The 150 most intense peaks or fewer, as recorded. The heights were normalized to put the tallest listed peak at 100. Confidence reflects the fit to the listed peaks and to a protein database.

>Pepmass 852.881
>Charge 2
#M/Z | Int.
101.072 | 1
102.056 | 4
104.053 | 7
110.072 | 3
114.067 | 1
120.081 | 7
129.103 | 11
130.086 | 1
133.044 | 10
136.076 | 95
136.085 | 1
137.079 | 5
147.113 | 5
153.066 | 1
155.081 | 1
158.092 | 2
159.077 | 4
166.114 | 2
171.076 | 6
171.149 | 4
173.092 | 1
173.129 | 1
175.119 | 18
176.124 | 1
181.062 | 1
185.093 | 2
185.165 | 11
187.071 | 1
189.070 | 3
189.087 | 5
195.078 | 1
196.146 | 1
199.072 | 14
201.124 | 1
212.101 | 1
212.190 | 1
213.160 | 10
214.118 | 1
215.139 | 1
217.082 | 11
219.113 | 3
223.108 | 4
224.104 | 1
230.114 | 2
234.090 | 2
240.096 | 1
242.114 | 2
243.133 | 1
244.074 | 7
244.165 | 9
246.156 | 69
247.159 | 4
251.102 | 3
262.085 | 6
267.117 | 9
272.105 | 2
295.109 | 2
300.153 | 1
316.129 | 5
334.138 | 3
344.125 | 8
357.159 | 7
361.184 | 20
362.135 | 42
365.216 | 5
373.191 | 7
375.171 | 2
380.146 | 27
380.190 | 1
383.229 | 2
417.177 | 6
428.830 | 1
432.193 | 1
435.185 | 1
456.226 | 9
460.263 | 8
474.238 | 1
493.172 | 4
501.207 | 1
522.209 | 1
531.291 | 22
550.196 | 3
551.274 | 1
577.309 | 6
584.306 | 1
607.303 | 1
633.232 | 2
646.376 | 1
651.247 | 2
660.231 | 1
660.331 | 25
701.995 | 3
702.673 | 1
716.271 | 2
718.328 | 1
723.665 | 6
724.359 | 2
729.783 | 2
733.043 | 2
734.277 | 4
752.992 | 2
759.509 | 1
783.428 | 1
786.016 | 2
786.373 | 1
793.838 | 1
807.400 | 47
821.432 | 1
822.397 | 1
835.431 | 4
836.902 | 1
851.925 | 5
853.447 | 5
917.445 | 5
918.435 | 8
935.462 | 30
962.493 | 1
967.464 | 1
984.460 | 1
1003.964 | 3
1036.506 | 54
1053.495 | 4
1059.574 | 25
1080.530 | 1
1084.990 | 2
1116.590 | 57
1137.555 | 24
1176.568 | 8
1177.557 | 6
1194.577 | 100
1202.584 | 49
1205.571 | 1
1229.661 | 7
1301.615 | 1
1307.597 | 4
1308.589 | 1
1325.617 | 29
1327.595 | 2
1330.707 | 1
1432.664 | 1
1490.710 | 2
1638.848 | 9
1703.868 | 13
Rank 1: ESYMGTTQFEAVDAR
Estimated confidence: 99%
Mods: none; Intensity explained: 63%; Cleavages seen: 12 of 14; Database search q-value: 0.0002; Protein's organism: Trypanosoma brucei
Ions assigned:
mz,ion
101.07,imm(Q)
102.06,a1
104.05,imm(M)
120.08,imm(F)
136.08,imm(Y)
137.08,imm(Y) isotope
158.09,y1-NH3
159.08,int(GT)
175.12,y1
176.12,y1 isotope
187.07,int(DA)
189.07,int(MG)
189.09,a2
199.07,b2-H2O
212.10,int(TQ-H2O)
217.08,b2
223.11,int(SY-CO)
230.11,int(TQ)
246.16,y2
247.16,y2 isotope
251.10,int(SY)
267.12,int(YM-CO)
295.11,int(YM)
300.15,int(EAV)
361.18,y3
362.14,b3-H2O
380.15,b3
493.17,b4-H2O
531.29,y5
550.20,b5-H2O
651.25,b6-H2O
660.33,y6
807.40,y7
917.45,y8-H2O
918.44,y8-NH3
935.46,y8
1036.51,y9
1137.56,y10
1176.57,y11-H2O
1177.56,y11-NH3
1194.58,y11
1307.60,y12-H2O
1325.62,y12

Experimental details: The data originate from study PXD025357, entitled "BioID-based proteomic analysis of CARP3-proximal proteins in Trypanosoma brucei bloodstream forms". Species: Trypanosoma brucei. Digestion of the proteins employed trypsin. Run on Q Exactive. Peaks come from MaxQuant's processed lists, in which most multiply charged fragments are given as 1+.